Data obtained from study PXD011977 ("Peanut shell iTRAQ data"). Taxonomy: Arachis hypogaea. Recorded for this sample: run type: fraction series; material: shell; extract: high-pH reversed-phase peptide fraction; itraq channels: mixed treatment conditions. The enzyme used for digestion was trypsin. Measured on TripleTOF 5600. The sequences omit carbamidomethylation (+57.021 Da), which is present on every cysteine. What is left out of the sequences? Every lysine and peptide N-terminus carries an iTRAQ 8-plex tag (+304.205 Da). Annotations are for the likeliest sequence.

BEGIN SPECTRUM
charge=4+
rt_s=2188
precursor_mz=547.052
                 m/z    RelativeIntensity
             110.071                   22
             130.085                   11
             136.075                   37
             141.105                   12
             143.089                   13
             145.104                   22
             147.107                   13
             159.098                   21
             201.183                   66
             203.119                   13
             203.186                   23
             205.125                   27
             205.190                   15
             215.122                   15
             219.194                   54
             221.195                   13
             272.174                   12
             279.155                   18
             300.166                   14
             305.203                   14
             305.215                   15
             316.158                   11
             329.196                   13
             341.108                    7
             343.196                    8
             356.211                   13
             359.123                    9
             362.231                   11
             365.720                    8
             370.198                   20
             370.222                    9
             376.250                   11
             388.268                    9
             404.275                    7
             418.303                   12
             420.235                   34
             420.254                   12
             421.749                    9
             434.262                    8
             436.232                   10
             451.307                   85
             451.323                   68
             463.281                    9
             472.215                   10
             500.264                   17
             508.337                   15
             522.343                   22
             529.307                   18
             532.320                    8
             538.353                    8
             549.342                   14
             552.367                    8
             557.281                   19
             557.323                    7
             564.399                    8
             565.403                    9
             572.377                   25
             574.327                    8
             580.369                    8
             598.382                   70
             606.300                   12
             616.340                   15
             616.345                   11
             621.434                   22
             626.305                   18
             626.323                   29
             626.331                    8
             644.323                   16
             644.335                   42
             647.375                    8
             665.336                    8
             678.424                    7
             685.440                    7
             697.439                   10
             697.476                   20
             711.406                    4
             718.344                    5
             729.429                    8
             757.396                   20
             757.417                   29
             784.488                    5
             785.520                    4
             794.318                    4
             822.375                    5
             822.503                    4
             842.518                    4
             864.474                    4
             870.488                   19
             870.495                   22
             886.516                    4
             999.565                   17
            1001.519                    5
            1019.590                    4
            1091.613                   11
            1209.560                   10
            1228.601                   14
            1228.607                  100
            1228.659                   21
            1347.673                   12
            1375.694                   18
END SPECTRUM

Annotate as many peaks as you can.
451.323 y1 +K
598.382 y2 +F
420.235 b1 +D
279.155 b2++ +H
644.335 b3 +S
757.417 b4 +L
870.495 b5 +I
1228.607 b8 +END
1375.694 b9 +F
626.323 b3-H2O
370.198 b4-H2O++
606.300 b8-NH3++
529.307 a2
616.340 a3
341.108 internal-END-H2O
359.123 internal-END
110.071 imm H
305.215 whole tag

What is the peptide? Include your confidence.
DHSLIENDFLVFK
Reliability: very strong, 99%
Could also be: none close

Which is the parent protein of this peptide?
B3 domain-containing protein (Ahy_B06g086045, A0A444YWI1), residues 348 to 360.

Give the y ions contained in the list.
y1 and y2.

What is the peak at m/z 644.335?
Ion: b3. m/z: 644.335. Corresponds to the first 3 residues (DHS), charge 1+.

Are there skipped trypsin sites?
Zero missed sites.